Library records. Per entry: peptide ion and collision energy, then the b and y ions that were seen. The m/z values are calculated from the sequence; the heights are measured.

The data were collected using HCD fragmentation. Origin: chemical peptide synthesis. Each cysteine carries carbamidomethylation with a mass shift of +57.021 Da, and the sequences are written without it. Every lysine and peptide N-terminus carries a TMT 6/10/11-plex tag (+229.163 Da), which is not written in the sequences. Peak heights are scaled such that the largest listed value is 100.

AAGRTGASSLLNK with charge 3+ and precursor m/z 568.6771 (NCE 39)
293.1871	13	b4^2
301.2073	21	b1
343.7110	5	b5^2
372.2444	9	b2
376.2757	69	y1
407.7403	7	b7^2
429.2659	14	b3
451.2563	8	b8^2
490.3187	100	y2
494.7723	26	b9^2
551.3143	39	b10^2
560.3322	6	y9^2
603.4027	70	y3
607.8564	32	b11^2
664.8778	32	b12^2
702.4120	18	y12^2
716.4868	15	y4
743.4362	8	b6
803.5188	18	y5
890.5508	13	y6
1018.6094	7	y8
1119.6571	7	y9

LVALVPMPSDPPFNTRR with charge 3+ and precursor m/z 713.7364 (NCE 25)
175.1190	1	y1
444.2459	100	y7^2
593.8018	1	y10^2
626.4438	3	b4
725.5123	13	b5
887.4846	1	y7
953.6055	2	b7
1252.7173	12	b10

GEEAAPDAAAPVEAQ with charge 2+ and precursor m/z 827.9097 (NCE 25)
147.0764	19	y1
218.1135	16	y2
347.1561	10	y3
416.2343	1	b2
543.2773	83	y5
545.2769	3	b3
614.3144	16	y6
616.3140	6	b4
685.3515	1	y7
687.3511	33	b5
899.4308	9	b7
968.4683	4	y10
970.4679	8	b8
1041.5050	28	b9
1112.5421	100	b10
1308.6633	8	b12
1437.7059	6	b13
1508.7430	2	b14

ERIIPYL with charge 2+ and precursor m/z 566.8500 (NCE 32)
132.1019	9	y1
295.1652	27	y2
359.2128	9	b1
371.2447	48	b4^2
392.2180	95	y3
419.7710	79	b5^2
501.3027	100	b6^2
515.3139	12	b2
628.3979	16	b3
741.4821	79	b4
774.4872	20	y6
1001.5981	23	b6

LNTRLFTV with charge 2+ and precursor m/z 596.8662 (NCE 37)
118.0863	11	y1
219.1339	70	y2
343.2543	46	b1
357.7266	100	b4^2
366.2024	4	y3
414.2687	20	b5^2
457.2972	46	b2
479.2864	4	y4
487.8029	43	b6^2
538.3267	56	b7^2
558.3448	27	b3
635.3875	7	y5
714.4460	4	b4
736.4352	12	y6
827.5300	2	b5
850.4781	46	y7

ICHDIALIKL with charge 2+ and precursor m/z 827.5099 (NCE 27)
343.2543	39	b1
470.2496	3	b6^2
489.3598	38	y2
503.2849	23	b2
602.4438	18	y3
640.3438	13	b3
656.3864	12	y9^2
715.5280	15	y4
755.3708	57	b4
761.9626	100	b9^2
786.5651	21	y5
868.4548	18	b5
899.6491	46	y6
939.4919	11	b6
1052.5760	13	b7
1151.7350	14	y8
1165.6600	22	b8
1311.7656	23	y9

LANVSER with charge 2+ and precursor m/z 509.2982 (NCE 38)
175.1190	100	y1
304.1616	7	y2
343.2543	17	b1
391.1936	5	y3
414.2914	17	b2
490.2620	4	y4
528.3343	50	b3
604.3049	7	y5
627.4027	32	b4
675.3420	32	y6
714.4348	24	b5
843.4774	23	b6

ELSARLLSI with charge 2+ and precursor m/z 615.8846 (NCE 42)
132.1019	19	y1
219.1339	54	y2
332.2180	6	y3
359.2128	67	b1
380.2398	5	y7^2
393.7372	100	b5^2
436.7818	8	y8^2
445.3021	1	y4
450.2792	18	b6^2
472.2969	40	b2
506.8213	22	b7^2
550.3373	25	b8^2
601.4032	6	y5
630.3660	29	b4
672.4403	6	y6
759.4723	26	y7
786.4671	1	b5
872.5564	27	y8
899.5512	2	b6

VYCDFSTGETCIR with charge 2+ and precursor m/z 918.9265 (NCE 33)
175.1190	46	y1
288.2030	5	y2
329.2386	96	b1
448.2337	6	y3
492.3019	27	b2
549.2814	45	y4
652.3326	11	b3
735.3454	13	y6
767.3596	91	b4
836.3931	14	y7
914.4280	28	b5
923.4251	21	y8
1001.4600	24	b6
1070.4935	100	y9
1102.5077	13	b7
1159.5292	6	b8
1185.5205	19	y10
1288.5718	21	b9
1345.5511	33	y11
1389.6194	5	b10
1508.6145	67	y12

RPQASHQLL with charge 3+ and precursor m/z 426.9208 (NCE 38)
132.1019	7	y1
245.1860	5	y2
306.1950	1	b3^2
341.7135	4	b4^2
385.2296	37	b5^2
386.2713	4	b1
453.7590	100	b6^2
483.3241	2	b2
517.7883	25	b7^2
611.3827	1	b3
682.4198	2	b4
769.4518	17	b5
906.5107	6	b6